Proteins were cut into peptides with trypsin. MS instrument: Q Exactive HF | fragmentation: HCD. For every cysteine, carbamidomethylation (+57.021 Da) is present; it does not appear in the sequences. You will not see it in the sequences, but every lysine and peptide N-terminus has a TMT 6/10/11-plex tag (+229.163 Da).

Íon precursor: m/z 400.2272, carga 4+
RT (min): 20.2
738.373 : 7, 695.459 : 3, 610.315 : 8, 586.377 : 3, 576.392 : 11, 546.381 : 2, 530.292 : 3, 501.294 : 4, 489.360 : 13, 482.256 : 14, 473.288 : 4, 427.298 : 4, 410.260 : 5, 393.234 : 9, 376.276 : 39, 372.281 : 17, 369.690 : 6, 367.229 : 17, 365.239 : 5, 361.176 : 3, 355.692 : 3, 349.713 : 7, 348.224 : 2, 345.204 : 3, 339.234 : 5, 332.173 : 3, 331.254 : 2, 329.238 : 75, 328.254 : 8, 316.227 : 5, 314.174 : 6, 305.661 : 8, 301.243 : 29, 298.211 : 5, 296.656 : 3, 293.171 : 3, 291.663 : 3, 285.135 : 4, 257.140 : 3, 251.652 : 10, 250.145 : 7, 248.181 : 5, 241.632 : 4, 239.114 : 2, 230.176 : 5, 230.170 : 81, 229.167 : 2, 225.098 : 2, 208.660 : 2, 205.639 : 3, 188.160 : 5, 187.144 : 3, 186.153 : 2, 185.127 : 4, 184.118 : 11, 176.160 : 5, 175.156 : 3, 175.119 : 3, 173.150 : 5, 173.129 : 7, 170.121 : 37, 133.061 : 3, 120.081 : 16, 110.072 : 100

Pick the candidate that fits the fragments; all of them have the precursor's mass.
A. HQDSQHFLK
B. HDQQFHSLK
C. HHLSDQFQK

(B)
Compare the matched b and y ions: 6 for A, 11 for B and 3 for C.

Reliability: 0.99
Annotation:
y1: 376.276
y2: 489.360
y3: 576.392
b1: 367.229
b1^2: 184.118
b2: 482.256
b2^2: 241.632
b3: 610.315
b3^2: 305.661
b4: 738.373
b4^2: 369.690
y4-H2O^2: 348.224
b3-H2O^2: 296.656
b4-NH3^2: 361.176
a1: 339.234
immonium H: 110.072
immonium F: 120.081
whole tag: 230.170